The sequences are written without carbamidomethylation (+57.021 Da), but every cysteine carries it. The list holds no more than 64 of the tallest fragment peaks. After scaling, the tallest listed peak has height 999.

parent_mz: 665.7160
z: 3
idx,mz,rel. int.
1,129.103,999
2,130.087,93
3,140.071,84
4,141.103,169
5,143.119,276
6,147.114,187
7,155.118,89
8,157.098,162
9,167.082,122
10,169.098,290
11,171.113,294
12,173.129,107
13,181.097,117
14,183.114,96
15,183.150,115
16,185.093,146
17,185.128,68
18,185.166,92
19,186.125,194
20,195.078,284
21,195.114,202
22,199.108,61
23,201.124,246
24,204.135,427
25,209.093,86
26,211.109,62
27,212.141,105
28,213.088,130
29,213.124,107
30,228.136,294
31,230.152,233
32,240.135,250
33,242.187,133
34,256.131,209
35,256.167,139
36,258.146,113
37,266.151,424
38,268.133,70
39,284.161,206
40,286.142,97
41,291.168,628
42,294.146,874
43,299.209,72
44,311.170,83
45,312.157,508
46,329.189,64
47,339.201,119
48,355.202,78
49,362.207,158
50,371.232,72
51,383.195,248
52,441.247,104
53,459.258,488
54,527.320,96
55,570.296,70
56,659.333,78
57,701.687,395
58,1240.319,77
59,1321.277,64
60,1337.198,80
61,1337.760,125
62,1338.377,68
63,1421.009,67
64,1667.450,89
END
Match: (pyro)-QTVAVGVIKEVTKAEPASGK
Confidence: 0.90
Modified residues: cyclisation to pyroglutamate on the N-terminus
Calculated monoisotopic mass: 1994.1048 Da
Mass error: +10.7 ppm
Backbone bonds with an ion: 9 of 19
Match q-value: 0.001
Measured neutral mass: 1994.126 Da
Order taken from the database: Q1-T2, V5-K13, A14-E15
What each peak is: 129.103 y1-18, 130.087 y1-17, 147.114 y1, 185.093 a2, 186.125 y2-18, 195.078 b2-18, 204.135 y2, 213.088 b2, 228.136 int AVG, 256.131 int PAS, 256.167 int VGV, 284.161 a3, 286.142 y6-17(2+), 291.168 y3, 294.146 b3-18, 312.157 b3, 355.202 a4, 362.207 y4, 371.232 int IKE, 383.195 b4, 441.247 y5-18, 459.258 y5, 570.296 y6-18, 659.333 y7

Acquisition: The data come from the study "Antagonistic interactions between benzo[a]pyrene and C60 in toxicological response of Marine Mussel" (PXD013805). Sampled organism(s): Mytilus galloprovincialis. For digestion, trypsin was used. Instrument of acquisition: LTQ Orbitrap Velos.